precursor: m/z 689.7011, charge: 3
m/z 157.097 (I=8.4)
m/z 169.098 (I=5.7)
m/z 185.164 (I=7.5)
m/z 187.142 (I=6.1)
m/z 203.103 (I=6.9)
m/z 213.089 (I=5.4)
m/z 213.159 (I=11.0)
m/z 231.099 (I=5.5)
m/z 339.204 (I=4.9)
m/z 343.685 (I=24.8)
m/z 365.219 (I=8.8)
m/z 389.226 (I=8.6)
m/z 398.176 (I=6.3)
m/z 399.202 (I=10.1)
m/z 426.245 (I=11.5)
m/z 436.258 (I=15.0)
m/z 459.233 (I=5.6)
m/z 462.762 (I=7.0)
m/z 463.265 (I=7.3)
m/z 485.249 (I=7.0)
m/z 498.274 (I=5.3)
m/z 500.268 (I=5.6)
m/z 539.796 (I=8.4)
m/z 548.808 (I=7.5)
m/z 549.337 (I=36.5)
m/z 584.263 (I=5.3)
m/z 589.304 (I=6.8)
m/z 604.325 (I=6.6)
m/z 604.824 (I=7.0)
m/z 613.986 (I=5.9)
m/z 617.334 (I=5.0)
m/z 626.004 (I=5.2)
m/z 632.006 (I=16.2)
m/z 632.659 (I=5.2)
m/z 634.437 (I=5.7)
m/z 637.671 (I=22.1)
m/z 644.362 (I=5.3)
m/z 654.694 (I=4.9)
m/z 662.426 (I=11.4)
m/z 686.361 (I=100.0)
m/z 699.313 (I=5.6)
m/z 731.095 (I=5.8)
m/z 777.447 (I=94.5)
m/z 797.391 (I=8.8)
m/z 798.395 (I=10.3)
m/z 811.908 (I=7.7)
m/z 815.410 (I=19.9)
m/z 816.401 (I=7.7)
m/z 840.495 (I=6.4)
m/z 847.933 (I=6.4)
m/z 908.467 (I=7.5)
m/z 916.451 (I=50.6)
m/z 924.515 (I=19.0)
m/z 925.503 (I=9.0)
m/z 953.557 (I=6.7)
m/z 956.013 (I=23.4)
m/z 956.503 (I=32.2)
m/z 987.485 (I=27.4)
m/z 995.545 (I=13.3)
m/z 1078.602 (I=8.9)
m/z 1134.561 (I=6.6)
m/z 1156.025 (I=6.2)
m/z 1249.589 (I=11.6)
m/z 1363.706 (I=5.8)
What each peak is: y4 (426.245) | y5 +Y (589.304) | y6 +P (686.361) | y6²⁺ (343.685) | y7 +E (815.410) | y8 +T (916.451) | y9 +A (987.485) | y10 +F (1134.561) | y11 +D (1249.589) | y18²⁺ (956.013) | y18³⁺ (637.671) | b2 +GV (157.097) | y7-H2O (797.391) | y7-H2O²⁺ (399.202) | y9-H2O²⁺ (485.249) | b14-H2O (1363.706) | internal PAVA (339.204) | internal VPPA (365.219) | internal PPAVA (436.258) | internal PPAVAL (549.337)
Ranked matches:
1. GVPPAVALLDFATEPYHAAK - 90%
Modified residues: none | Elemental formula: C97H147N23O27 | Calculated mass: 2066.0837 Da | Explained intensity: 48% | Bond coverage: 9 of 19 | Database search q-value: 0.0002 | Neutral mass: 2066.081 Da

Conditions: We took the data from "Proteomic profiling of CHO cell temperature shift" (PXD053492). Sample origin: Cricetulus griseus. Protease for the digest: trypsin. Run on Orbitrap Eclipse, fragmented with HCD.